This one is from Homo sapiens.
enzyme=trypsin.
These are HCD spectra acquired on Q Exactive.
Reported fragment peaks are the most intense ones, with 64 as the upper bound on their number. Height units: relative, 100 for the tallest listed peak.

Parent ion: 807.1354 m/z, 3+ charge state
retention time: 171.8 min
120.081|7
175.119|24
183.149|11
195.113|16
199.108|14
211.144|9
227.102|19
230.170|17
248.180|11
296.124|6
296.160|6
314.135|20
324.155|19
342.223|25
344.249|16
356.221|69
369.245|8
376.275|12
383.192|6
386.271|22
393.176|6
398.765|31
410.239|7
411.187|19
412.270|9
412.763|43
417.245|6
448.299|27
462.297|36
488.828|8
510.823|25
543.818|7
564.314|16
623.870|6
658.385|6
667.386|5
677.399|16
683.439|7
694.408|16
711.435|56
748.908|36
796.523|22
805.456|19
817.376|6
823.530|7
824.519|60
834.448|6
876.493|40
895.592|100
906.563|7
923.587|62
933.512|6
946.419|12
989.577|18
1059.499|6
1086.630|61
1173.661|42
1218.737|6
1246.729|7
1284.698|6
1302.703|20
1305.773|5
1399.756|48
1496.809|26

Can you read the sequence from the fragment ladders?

Precursor: m/z 807.1354; charge: 3+; neutral mass: 2418.384 Da.

From the C-terminus, the y series, with water plus one proton (19.018) as its origin:
y1 175.119: +156.101 = R
y3 417.245: +242.126 = possibly E + L/I (order not shown)
y4 564.314: +147.069 = F
y5 677.399: +113.085 = L/I
y6 805.456: +128.057 = Q
y7 876.493: +71.037 = A
y8 989.577: +113.084 = L/I
y9 1086.630: +97.053 = P
y10 1173.661: +87.031 = S
y11 1302.703: +129.042 = E
y12 1399.756: +97.053 = P
y13 1496.809: +97.053 = P
The whole peptide (MH+) lies 922.58 above the last y ion, matching an unassigned stretch

With a proton (1.007) as the starting point, the b ladder from the N-terminus reads:
b1 386.271: +385.264 = R with the terminal +229.16
b? 711.435: +325.164 = an unassigned stretch
b? 824.519: +113.084 = L/I
b? 923.587: +99.068 = V
b? 1246.729: +323.142 = possibly H + W (order not shown)

That gives (tmt)-R{325.164}LVPPESPLAQLF{242.126}R; these steps do not settle the rest. I and L are not distinguished.

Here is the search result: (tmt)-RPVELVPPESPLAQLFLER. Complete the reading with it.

PVE weighs 325.164, for the gap of 325.164.
LE weighs 242.127, for the gap of 242.126.
The whole peptide comes to 2418.384 Da, against 2418.384 measured.

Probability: 99%
Interpreted peaks: 895.592 (a6), 356.221 (b4^2+), 923.587 (b6), 1086.630 (y9), 824.519 (b5), 711.435 (b4), 1399.756 (y12), 412.763 (b5^2+), 1173.661 (y10), 876.493 (y7), 462.297 (b6^2+), 748.908 (y13^2+), 1496.809 (y13), 510.823 (b7^2+), 175.119 (y1), 796.523 (a5), 386.271 (b1), 314.135 (int. PES), 1302.703 (y11), 227.102 (int. PE), 411.187 (int. PPES), 324.155 (int. PPE), 805.456 (y6), 989.577 (y8), 230.170 (cleaved tag), 564.314 (y4), 677.399 (y5), 195.113 (int. PP), 694.408 (b4-NH3), 199.108 (int. PE-CO), 183.149 (int. PL-CO), 211.144 (int. PL), 120.081 (imm. F), 543.818 (y9^2+), 1246.729 (b9), 683.439 (a4), 410.239 (int. PLAQ), 906.563 (b6-NH3), 417.245 (y3), 1284.698 (y11-H2O), 296.124 (int. PES-H2O), 1218.737 (a9), 658.385 (b10-H2O^2+), 623.870 (b9^2+), 667.386 (b10^2+)